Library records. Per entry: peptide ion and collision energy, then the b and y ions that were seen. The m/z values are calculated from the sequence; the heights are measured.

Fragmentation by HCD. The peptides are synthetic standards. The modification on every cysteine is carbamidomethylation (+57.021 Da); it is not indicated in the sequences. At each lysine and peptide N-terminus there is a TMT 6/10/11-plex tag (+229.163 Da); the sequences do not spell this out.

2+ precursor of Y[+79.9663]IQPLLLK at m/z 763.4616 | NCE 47
376.276	49% [y1]
473.200	100% [b1]
489.360	24% [y2]
586.284	28% [b2]
602.444	15% [y3]
714.343	40% [b3]
715.528	5% [y4]
811.395	4% [b4]
812.581	16% [y5]
924.479	6% [b5]
940.639	1% [y6]
1037.563	1% [b6]

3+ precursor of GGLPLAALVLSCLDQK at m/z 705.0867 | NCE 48
287.192	3% [b1]
344.213	15% [b2]
376.276	29% [y1]
457.297	100% [b3]
504.334	28% [y2]
554.350	7% [b4]
619.361	15% [y3]
667.434	84% [b5]
732.445	6% [y4]
738.471	63% [b6]
809.508	66% [b7]
892.476	3% [y5]
922.592	9% [b8]
979.508	5% [y6]
1021.661	1% [b9]
1092.592	2% [y7]

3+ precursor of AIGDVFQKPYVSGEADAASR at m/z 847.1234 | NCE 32
175.119	11% [y1]
301.207	22% [b1]
404.225	67% [y4]
414.291	11% [b2]
586.340	44% [b4]
590.289	11% [y6]
659.400	100% [b8^2]
685.408	11% [b5]
789.458	22% [b10^2]
790.418	11% [y13^2]
832.477	11% [b6]
838.992	22% [b11^2]
863.385	22% [y9]
975.540	11% [b14^2]
977.515	33% [y16^2]
1063.539	11% [y18^2]
1068.573	44% [b16^2]
1120.081	11% [y19^2]
1222.570	56% [y12]

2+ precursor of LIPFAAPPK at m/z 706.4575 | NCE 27
343.254	25% [b1]
376.276	6% [y1]
456.338	100% [b2]
473.328	4% [y2]
478.792	3% [y7^2]
535.334	3% [y8^2]
553.391	1% [b3]
570.381	47% [y3]
641.418	11% [y4]
700.460	4% [b4]
712.456	5% [y5]
771.497	9% [b5]
842.534	20% [b6]
859.524	2% [y6]
956.577	57% [y7]
1069.661	5% [y8]

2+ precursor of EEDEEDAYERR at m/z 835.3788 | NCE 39
175.119	100% [y1]
331.220	19% [y2]
347.685	2% [y5^2]
359.213	16% [b1]
460.263	7% [y3]
488.255	11% [b2]
534.241	2% [y8^2]
603.282	32% [b3]
694.363	10% [y5]
732.325	12% [b4]
748.323	5% [b10^2]
861.368	9% [b5]
976.394	42% [b6]
1047.432	16% [b7]
1067.475	3% [y8]
1182.502	6% [y9]
1210.495	5% [b8]
1311.545	2% [y10]
1339.537	7% [b9]
1495.639	10% [b10]

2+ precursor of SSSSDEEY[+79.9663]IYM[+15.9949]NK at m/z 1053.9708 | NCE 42
317.202	46% [b1]
376.276	42% [y1]
404.234	29% [b2]
490.319	39% [y2]
491.266	21% [b3]
578.298	14% [b4]
637.354	3% [y3]
693.325	100% [b5]
800.417	2% [y4]
822.368	30% [b6]
951.410	44% [b7]
1194.440	16% [b8]
1307.524	3% [b9]

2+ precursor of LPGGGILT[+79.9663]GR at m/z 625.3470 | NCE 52
175.119	67% [y1]
232.140	48% [y2]
343.254	100% [b1]
440.307	2% [b2]
497.328	8% [b3]
554.350	13% [b4]
611.371	36% [b5]
724.456	4% [b6]

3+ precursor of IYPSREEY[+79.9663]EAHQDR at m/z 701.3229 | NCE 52
175.119	100% [y1]
278.135	3% [y4^2]
290.146	16% [y2]
313.654	1% [y5^2]
343.254	91% [b1]
418.204	19% [y3]
423.755	3% [b5^2]
488.277	2% [b6^2]
506.318	68% [b2]
552.798	7% [b7^2]
555.263	12% [y4]
626.300	13% [y5]
674.313	4% [b8^2]
690.402	6% [b4]
738.834	3% [b9^2]
755.343	5% [y6]
998.373	2% [y7]